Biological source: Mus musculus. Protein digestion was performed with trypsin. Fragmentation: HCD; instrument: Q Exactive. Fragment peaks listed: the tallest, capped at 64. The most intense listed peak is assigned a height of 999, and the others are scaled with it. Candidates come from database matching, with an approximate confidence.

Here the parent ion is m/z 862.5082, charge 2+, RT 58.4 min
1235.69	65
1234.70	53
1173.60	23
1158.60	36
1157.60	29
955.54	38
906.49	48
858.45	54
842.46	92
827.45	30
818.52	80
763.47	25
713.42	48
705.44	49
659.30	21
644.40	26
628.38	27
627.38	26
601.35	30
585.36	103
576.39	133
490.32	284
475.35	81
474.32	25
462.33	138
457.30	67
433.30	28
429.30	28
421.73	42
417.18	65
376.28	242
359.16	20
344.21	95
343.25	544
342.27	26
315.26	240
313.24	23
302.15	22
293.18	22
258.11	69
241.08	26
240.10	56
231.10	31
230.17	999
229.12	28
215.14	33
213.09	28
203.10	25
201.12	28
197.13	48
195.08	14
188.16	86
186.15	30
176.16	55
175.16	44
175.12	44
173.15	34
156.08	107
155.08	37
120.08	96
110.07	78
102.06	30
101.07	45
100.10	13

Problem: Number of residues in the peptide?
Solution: Its length is 11 residues.

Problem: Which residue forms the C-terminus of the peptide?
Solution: K, lysine.

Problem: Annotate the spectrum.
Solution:
m/z 376.28: y(1)
m/z 475.35: y(2)
m/z 576.39: y(3)
m/z 705.44: y(4)
m/z 818.52: y(5)
m/z 1234.70: y(9)
m/z 343.25: b(1)
m/z 490.32: b(2)
m/z 644.40: b(4)
m/z 906.49: b(6)
m/z 315.26: a(1)
m/z 462.33: a(2)
m/z 302.15: FPG internal
m/z 417.18: PGFD internal
m/z 659.30: PGFDLE internal
m/z 102.06: E immonium
m/z 120.08: F immonium
m/z 230.17: whole tag

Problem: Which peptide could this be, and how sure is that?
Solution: [TMT6plex]-LFPGFDLETVK[TMT6plex]
Estimated probability: 99%
Next best: none

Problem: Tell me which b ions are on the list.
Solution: b1, b2, b4 and b6.

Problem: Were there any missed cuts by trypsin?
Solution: No.

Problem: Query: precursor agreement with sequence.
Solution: Calc. m/z 862.5054, error +3.3 ppm.

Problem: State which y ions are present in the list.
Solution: y1, y2, y3, y4, y5 and y9.